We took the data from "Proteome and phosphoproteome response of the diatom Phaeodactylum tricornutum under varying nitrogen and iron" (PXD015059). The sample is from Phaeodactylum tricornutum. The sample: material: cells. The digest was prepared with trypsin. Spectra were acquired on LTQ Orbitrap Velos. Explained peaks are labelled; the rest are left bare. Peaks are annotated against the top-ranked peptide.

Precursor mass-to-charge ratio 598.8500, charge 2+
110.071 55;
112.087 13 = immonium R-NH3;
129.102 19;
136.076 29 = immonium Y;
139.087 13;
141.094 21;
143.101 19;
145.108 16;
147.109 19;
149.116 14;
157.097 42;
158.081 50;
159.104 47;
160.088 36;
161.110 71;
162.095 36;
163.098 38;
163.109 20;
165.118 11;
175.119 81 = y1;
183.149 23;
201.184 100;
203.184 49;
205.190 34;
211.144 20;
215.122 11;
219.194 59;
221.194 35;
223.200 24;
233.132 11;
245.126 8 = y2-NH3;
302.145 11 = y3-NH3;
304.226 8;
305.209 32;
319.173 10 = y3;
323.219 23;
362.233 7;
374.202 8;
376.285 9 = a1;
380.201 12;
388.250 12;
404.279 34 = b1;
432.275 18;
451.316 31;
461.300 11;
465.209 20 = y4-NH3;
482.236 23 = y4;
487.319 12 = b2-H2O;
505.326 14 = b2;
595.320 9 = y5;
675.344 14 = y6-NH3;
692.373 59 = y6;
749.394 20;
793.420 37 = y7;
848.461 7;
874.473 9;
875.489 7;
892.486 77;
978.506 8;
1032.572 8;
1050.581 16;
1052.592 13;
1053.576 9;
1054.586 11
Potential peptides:
- [+304.2054]-VTPIYGSR: 99%
Mods: an iTRAQ 8-plex tag on the N-terminus; Molecular formula: C47[13C]7H89N14[15N]O15; Calculated monoisotopic mass: 1195.6868 Da; Error: -1.1 ppm; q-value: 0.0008; Species: Phaeodactylum tricornutum; Measured neutral mass: 1195.685 Da